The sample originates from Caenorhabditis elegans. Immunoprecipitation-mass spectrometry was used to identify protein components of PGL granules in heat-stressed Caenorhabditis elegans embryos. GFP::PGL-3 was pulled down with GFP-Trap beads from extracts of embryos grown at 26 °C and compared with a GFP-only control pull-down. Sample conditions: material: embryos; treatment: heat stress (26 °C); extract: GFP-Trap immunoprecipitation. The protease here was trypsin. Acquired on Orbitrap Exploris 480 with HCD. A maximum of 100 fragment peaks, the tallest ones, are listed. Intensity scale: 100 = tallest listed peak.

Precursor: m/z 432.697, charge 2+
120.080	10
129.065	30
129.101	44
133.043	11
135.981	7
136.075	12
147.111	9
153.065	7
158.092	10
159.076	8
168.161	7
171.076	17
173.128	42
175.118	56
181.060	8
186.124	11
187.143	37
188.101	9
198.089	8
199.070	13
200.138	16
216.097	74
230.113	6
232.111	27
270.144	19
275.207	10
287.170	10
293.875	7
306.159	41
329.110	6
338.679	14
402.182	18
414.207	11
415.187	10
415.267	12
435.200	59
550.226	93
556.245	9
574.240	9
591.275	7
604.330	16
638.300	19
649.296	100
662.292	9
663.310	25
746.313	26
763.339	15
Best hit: TNVDEMR
Certainty: 0.99
Modified residues: none | Chemical formula: C33H57N11O14S | Monoisotopic mass: 863.3807 Da | Matched intensity: 50% | Backbone bonds with an ion: 6 of 6 | From protein: Septin-type G domain-containing protein (unc-61, Q8I4C9) | Order not fixed by the main ion series: none
Fragment annotation:
* 158.092 = y1-NH3
* 175.118 = y1
* 188.101 = a2
* 198.089 = b2-H2O
* 199.070 = b2-NH3
* 216.097 = b2
* 287.170 = a3
* 306.159 = y2
* 435.200 = y3
* 550.226 = y4
* 649.296 = y5
* 746.313 = y6-NH3
* 763.339 = y6